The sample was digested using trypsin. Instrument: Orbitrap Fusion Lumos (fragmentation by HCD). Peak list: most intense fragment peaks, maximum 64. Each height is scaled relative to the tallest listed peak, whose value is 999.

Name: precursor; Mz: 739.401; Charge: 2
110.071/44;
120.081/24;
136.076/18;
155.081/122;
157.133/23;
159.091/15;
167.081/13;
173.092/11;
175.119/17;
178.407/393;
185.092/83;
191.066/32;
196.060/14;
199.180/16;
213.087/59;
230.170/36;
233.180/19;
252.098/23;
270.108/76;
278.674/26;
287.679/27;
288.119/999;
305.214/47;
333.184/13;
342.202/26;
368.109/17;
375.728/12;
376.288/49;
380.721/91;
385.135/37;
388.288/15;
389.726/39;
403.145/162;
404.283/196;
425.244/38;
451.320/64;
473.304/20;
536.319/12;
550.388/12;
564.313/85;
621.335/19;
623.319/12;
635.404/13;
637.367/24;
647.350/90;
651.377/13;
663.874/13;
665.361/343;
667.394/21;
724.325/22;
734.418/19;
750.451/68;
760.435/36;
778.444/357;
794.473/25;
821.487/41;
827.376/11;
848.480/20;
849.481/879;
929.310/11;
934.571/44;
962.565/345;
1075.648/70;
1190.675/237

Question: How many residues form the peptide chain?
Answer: The peptide is 11 residues long.

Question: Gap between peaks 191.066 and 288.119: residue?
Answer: A gap of 97.053 fits proline (P), residue mass 97.053.

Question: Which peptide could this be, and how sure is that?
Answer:
1. [TMTpro]-VC[Carbamidomethyl]TLAIIDPGD: firm

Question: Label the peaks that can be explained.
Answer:
* 155.081 = int. PG
* 185.092 = int. DP-CO
* 191.066 = y2
* 213.087 = int. DP
* 270.108 = y3-H2O
* 288.119 = y3
* 305.214 = cleaved tag
* 342.202 = int. IID
* 376.288 = a1
* 385.135 = y4-H2O
* 403.145 = y4
* 404.283 = b1
* 536.319 = a2
* 564.313 = b2
* 637.367 = a3
* 647.350 = b3-H2O
* 665.361 = b3
* 750.451 = a4
* 760.435 = b4-H2O
* 778.444 = b4
* 821.487 = a5
* 849.481 = b5
* 934.571 = a6
* 962.565 = b6
* 1075.648 = b7
* 1190.675 = b8